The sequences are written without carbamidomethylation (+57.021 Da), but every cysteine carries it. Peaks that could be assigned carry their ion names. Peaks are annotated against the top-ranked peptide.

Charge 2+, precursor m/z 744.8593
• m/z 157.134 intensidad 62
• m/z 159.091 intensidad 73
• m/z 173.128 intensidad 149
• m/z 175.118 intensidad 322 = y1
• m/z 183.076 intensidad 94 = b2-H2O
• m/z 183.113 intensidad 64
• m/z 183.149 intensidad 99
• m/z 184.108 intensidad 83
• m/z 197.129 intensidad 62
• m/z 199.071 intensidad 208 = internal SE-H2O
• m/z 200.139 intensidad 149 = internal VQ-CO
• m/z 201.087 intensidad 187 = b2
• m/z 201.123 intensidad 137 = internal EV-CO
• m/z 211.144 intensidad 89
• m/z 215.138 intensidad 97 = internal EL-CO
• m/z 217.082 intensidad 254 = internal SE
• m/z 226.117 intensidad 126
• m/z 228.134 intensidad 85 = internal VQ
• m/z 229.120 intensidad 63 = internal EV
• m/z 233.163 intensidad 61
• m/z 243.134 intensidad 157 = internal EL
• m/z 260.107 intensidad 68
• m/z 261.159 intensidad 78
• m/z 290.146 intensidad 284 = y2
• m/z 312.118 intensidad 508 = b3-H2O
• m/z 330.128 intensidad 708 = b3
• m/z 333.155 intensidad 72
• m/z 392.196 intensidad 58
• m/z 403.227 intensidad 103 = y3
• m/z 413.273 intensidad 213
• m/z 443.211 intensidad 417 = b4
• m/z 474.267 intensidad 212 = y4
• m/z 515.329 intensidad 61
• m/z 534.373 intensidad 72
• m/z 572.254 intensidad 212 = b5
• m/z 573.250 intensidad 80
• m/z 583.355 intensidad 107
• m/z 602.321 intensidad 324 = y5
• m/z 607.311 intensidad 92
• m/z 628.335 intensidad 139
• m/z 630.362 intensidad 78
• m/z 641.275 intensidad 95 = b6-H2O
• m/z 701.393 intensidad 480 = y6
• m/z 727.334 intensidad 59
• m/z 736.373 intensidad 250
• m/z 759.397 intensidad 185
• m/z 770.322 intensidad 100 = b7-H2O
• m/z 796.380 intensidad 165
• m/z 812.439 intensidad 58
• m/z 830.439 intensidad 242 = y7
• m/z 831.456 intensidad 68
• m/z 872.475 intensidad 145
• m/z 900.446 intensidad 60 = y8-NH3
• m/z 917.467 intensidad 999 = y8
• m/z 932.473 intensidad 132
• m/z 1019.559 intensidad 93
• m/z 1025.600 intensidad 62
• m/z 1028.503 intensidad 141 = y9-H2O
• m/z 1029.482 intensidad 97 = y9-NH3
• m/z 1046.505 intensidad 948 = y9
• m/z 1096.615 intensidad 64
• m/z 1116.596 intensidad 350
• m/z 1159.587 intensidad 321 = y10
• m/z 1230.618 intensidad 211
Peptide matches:
* [+42.0106]-ASELESEVQAIDR - confident, 99%
Elemental formula: C61H101N17O26
Monoisotopic mass: 1487.7104 Da
Error: -4.2 ppm
Matched intensity: 68%
Backbone bonds with an ion: 11 of 12
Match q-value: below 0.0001
Measured neutral mass: 1487.704 Da
Residues whose order the peaks leave open: A1-S2

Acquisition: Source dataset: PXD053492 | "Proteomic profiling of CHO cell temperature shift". The sample was obtained from Cricetulus griseus. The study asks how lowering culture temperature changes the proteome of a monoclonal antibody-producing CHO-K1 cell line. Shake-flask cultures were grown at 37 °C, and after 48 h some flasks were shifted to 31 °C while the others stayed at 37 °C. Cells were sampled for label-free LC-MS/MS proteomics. Sample details: strain: CHO-K1 (monoclonal antibody producing); material: cells; medium: SFM-II; treatment: temperature shift to 31 °C. Proteolysis: trypsin. MS instrument: Orbitrap Eclipse | fragmentation: HCD.